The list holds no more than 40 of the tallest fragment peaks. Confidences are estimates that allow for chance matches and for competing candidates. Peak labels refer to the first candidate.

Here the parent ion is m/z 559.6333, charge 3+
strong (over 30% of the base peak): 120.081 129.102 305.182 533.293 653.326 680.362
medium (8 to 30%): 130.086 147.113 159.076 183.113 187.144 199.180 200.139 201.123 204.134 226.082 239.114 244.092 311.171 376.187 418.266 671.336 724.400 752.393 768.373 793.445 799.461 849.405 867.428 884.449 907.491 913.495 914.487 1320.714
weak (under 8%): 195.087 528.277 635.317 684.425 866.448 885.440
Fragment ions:
147.113	y1 +K
204.134	y2 +G
305.182	y3 +T
418.266	y4 +I
533.293	y5 +D
680.362	y6 +F
793.445	y7 +I
907.491	y8 +N
1320.714	y11 +KE(+57.02)V
244.092	b2 +EN
671.336	b5 +IKE(+57.02)
884.449	b7 +VN
129.102	y1-H2O
130.086	y1-NH3
201.123	y4-NH3^2
226.082	b2-H2O
653.326	b5-H2O
752.393	b6-H2O
867.428	b7-NH3
159.076	internal TG
376.187	internal IFD
528.277	internal KE(+57.02)VN
120.081	Imm-F
Ranking:
- ENIKE(+57.02)VNIFDITGK, probability 55%
- ENIK(+57.02)EVNIFDITGK, probability 20%
- something unlisted, probability 25%

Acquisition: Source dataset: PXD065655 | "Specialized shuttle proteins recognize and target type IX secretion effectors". Organism: Flavobacterium johnsoniae. Experimental condition: strain: CJ1827 (streptomycin-resistant derivative of ATCC 17061); material: cell lysate; medium: Casitone Yeast Extract (CYE); extract: anti-GFP co-immunoprecipitation after DSSO cross-linking. Proteolysis: trypsin. Spectra from Q Exactive Plus. Fragment peaks have been charge-reduced to 1+ wherever their charge could be determined.